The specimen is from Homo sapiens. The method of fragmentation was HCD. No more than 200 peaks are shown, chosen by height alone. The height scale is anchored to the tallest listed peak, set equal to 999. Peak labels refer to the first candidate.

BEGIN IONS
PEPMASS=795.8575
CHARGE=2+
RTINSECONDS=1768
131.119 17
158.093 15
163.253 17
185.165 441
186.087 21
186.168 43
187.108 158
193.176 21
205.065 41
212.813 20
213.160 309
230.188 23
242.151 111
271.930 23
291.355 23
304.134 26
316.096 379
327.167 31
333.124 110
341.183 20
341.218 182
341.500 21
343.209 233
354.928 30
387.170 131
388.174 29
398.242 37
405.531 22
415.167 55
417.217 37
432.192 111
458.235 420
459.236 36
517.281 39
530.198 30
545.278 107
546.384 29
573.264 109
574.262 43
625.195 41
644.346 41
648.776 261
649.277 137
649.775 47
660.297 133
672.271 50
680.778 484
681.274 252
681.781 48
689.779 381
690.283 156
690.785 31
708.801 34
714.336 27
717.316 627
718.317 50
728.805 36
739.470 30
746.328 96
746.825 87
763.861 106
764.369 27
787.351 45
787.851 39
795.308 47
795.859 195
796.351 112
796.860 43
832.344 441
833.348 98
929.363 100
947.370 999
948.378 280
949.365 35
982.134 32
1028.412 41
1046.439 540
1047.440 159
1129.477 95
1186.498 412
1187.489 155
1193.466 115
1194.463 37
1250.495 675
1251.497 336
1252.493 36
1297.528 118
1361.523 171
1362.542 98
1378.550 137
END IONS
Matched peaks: 187.108 = y2; 343.209 = y3; 458.235 = y4; 573.264 = y5; 660.297 = y6; 717.316 = y7; 832.344 = y8; 947.370 = y9; 1046.439 = y10; 1193.466 = y11; 1250.495 = y12; 1378.550 = y13; 689.779 = y13(2+); 746.328 = y14(2+); 213.160 = b2; 341.218 = b3; 398.242 = b4; 545.278 = b5; 644.346 = b6; 929.363 = y9-18; 1129.477 = y11-64; 1186.498 = y12-64; 1361.523 = y13-17; 680.778 = y13-18(2+); 185.165 = a2; 517.281 = a5; 763.861 = p-64(2+); 787.351 = p-17(2+); 795.859 = p(2+); 158.093 = int QG-28; 186.087 = int QG; 205.065 = int GM[+15.9949]; 242.151 = int LQ; 304.134 = int GM[+15.9949]V; 333.124 = int QGM[+15.9949]; 432.192 = int QGM[+15.9949]V; 186.168 = a2 iso1; 459.236 = y4 iso1; 574.262 = y5 iso1; 681.274 = y13-18(2+) iso1; 681.781 = y13-18(2+) iso2; 690.283 = y13(2+) iso1; 690.785 = y13(2+) iso2; 718.317 = y7 iso1; 746.825 = y14(2+) iso1; 764.369 = p-64(2+) iso1; 787.851 = p-17(2+) iso1; 833.348 = y8 iso1; 948.378 = y9 iso1; 1047.440 = y10 iso1; 1194.463 = y11 iso1; 1251.497 = y12 iso1; 1252.493 = y12 iso2
First choice: VLQGM[+15.9949]VDDGSDDRPA, probability 99%
Monoisotopic mass: 1589.6992 Da | Share of listed intensity explained: 81% | Protein match: PDZ and LIM domain protein 3 (PDLIM3, Q53GG5) | Position in protein: 255-269 | Order taken from the database: P14-A15